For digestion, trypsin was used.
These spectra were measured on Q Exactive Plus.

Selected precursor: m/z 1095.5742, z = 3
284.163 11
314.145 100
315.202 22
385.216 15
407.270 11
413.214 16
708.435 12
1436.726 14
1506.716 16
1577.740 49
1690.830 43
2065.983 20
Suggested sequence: AQNVPLPVSTLVEFVIAATDC(cam)TAKEVTDPAK - about even
Peak labels: {"315.202": "y3", "1506.716": "y14", "1577.740": "y15", "1690.830": "y16", "2065.983": "y19", "314.145": "b3", "413.214": "b4", "385.216": "a4"}